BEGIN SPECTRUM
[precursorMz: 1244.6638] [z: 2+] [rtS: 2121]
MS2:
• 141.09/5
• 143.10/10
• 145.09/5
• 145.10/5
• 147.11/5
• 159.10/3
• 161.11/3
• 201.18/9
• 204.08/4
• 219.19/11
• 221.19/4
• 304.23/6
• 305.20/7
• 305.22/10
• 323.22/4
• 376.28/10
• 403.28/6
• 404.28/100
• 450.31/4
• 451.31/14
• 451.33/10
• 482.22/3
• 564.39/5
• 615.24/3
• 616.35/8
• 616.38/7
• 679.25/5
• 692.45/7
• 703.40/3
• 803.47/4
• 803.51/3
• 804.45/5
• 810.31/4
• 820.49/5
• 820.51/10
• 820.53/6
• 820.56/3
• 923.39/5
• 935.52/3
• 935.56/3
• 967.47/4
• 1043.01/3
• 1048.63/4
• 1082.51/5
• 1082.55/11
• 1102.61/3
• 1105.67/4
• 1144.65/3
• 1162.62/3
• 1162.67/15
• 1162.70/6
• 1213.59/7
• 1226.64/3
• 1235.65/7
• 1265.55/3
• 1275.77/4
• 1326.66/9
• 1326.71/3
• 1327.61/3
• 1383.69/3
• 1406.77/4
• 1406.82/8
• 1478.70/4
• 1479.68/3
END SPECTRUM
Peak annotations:
* 451.33 = y1 +K[iTRAQ8plex]
* 692.45 = y3 +QI
* 820.51 = y4 +Q
* 935.56 = y5 +D
* 1048.63 = y6 +L
* 1105.67 = y7 +G
* 1162.67 = y8 +G
* 1275.77 = y9 +I
* 1406.82 = y10 +M
* 1043.01 = y16++
* 404.28 = b1 +[iTRAQ8plex]-V
* 616.38 = b3 +PD
* 703.40 = b4 +S
* 804.45 = b5 +T
* 1082.55 = b7 +YD
* 1213.59 = b8 +M
* 1326.66 = b9 +I
* 1383.69 = b10 +G
* 803.51 = y4-NH3
* 1144.65 = y8-H2O
* 376.28 = a1
* 1235.65 = precursor-H2O++
* 305.22 = tag ion
Candidate: [iTRAQ8plex]-VPDSTYDMIGGLDQQIK[iTRAQ8plex] [0.99]
Mods: an iTRAQ 8-plex tag on the N-terminus and an iTRAQ 8-plex tag on K17
Formula: C95[13C]14H178N26[15N]2O35S
Calculated mass: 2487.3140 Da
Intensity explained: 54%
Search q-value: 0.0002
Observed mass: 2487.313 Da

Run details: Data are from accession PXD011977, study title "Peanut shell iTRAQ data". The sample was prepared from Arachis hypogaea. Experimental condition: run type: fraction series; material: shell; extract: high-pH reversed-phase peptide fraction; itraq channels: mixed treatment conditions. Protein cleavage by trypsin. MS/MS acquired on TripleTOF 5600.